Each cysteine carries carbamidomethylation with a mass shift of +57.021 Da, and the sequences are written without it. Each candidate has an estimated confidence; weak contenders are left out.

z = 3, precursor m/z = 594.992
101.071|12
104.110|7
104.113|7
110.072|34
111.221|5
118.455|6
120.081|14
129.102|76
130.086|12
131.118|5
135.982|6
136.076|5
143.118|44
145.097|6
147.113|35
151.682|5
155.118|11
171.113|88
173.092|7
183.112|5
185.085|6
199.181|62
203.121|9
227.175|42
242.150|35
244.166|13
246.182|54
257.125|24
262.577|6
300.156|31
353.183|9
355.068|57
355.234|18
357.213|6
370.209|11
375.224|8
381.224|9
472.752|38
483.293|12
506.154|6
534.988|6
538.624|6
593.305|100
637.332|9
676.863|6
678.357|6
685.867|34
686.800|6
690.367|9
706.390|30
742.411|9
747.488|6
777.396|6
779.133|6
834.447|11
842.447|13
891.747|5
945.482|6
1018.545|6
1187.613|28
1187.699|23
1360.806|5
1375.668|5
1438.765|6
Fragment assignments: y1 +K 147.113 | y2 +V 246.182 | y3 +E 375.224 | y6 +SEV 690.367 | y7 +S 777.396 | y9 +LQ 1018.545 | y12^2 +HSK 685.867 | y13^2 +L 742.411 | y15^2 +AE 842.447 | b2 +VA 171.113 | b3 +E 300.156 | b6 +LHS 637.332 | y1-H2O 129.102 | y1-NH3 130.086 | y3-H2O 357.213 | y12-H2O^2 676.863 | a2 143.118 | imm(Q) 101.071 | imm(H) 110.072
Assignment: VAELHSKLQSSEVEVK [near certain]
Formula: C77H131N21O27; Cleavages seen: 11 of 15; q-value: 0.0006; Observed mass: 1781.954 Da; Order not shown by the fragments: H5-S6, L8-Q9, S11-V13

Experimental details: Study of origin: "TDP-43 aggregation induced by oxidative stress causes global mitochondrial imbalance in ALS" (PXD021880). Sample organism: Mus musculus. Digestion protease: trypsin. Instrument = Q Exactive HF. Charge deconvolution was applied to those fragments whose charge was readable.